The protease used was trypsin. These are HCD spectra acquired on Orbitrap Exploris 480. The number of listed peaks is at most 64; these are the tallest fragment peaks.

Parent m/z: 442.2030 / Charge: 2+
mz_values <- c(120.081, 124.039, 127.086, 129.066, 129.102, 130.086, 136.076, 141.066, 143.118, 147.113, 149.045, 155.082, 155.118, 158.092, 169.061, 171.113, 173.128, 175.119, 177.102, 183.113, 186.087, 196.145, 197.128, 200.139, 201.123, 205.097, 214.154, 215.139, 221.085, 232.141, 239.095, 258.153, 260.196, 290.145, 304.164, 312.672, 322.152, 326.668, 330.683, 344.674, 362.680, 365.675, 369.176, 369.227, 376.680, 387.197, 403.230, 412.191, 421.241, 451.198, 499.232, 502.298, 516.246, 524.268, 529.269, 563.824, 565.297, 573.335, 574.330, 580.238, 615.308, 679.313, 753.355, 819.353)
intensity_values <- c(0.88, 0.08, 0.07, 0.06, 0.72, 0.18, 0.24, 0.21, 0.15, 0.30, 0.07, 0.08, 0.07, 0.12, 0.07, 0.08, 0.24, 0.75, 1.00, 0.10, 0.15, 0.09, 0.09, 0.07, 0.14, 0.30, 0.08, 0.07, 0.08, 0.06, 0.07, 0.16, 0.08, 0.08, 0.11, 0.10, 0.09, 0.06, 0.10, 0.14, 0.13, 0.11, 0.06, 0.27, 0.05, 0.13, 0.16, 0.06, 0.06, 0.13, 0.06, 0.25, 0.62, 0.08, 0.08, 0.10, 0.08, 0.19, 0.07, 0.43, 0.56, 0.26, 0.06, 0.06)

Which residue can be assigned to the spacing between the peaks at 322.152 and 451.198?
The separation is 129.046, consistent with glutamate (E) at residue mass 129.043.

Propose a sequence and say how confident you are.
GFVEEM[+15.9949]R
Match probability: 0.99

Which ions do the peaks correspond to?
{"120.081": "imm. F", "158.092": "y1-NH3+", "175.119": "y1+", "177.102": "a2+", "205.097": "b2+", "258.153": "y2-CH4SO+", "304.164": "b3+", "322.152": "y2+", "387.197": "y3-CH4SO+", "451.198": "y3+", "580.238": "y4+", "615.308": "y5-CH4SO+", "679.313": "y5+"}

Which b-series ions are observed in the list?
b2 and b3.

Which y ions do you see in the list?
y1, y2, y3, y4 and y5.

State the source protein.
Heme oxygenase 1, chloroplastic (HO1, O48782), residues 73 to 79; it is shared, with other genes numbering 7.